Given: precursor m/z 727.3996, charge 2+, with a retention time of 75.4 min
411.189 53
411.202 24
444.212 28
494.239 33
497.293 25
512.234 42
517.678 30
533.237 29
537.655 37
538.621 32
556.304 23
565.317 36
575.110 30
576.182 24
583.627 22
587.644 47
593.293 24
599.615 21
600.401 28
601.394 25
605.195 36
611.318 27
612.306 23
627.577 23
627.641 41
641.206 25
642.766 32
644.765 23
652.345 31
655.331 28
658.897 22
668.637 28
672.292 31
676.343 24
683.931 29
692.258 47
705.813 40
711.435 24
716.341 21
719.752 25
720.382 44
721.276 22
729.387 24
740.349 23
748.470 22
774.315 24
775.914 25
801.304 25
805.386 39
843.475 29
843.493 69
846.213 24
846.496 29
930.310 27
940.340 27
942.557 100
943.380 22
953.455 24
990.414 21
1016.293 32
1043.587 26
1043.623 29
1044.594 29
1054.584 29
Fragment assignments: 600.401 is y5; 843.493 is y7; 942.557 is y8; 1043.623 is y9; 411.202 is b3; 611.318 is b5; 953.455 is b8; 711.435 is y6-H2O; 494.239 is b4-H2O
What it could be:
  [-17.0265]-QIWTVNEVLIQK [0.90]
Mods: cyclisation to pyroglutamate on the N-terminus; Monoisotopic mass: 1452.7977 Da; Error: -8.9 ppm; Bonds covered: 5 of 11; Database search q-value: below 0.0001

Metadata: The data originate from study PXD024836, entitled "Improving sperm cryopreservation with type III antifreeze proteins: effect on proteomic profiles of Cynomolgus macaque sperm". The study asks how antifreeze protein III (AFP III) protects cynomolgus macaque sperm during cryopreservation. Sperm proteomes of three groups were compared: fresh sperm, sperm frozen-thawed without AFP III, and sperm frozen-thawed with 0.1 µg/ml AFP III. Recorded for this sample: organism: Macaca fascicularis; material: sperm. Digestion enzyme: trypsin. What were the spectra measured on? timsTOF Pro.